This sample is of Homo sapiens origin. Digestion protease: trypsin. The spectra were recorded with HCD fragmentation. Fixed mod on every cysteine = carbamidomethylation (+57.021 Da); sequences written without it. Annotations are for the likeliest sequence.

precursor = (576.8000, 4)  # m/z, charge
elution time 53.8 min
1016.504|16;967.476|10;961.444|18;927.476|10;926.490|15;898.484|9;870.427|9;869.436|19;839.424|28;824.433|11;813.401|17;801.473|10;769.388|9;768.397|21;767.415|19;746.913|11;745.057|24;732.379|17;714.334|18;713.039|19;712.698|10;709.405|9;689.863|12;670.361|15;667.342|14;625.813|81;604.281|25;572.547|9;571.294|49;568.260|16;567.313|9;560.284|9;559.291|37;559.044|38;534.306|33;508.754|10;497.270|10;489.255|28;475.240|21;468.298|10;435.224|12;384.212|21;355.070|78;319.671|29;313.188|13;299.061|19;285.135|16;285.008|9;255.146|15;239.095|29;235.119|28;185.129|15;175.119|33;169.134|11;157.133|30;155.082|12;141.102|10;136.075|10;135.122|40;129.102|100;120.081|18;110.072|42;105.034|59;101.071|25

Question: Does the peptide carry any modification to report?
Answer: No, none to report.

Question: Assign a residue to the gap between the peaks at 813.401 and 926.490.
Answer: Measured gap 113.089 versus residue mass 113.084: a match to leucine or isoleucine (L/I).

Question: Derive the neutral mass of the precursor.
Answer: Computed: 2303.171 Da. Method: (m/z − 1.00728) × 4.

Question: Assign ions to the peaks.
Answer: 175.119 -> y1 | 489.255 -> y3 | 604.281 -> y4 | 732.379 -> y5 | 869.436 -> y6 | 435.224 -> y6++ | 1016.504 -> y7 | 508.754 -> y7++ | 625.813 -> y9++ | 689.863 -> y10++ | 712.698 -> y17+++ | 745.057 -> y18+++ | 559.044 -> y18++++ | 714.334 -> b7 | 813.401 -> b8 | 926.490 -> b9 | 567.313 -> b11-H2O++ | 141.102 -> a2 | 572.547 -> parent-NH3++++ | 101.071 -> immonium Q | 110.072 -> immonium H | 120.081 -> immonium F | 559.291 -> y18++++ isotope

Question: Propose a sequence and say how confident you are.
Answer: APSRNGMVLKPHFHKDWQR
Confidence: 0.99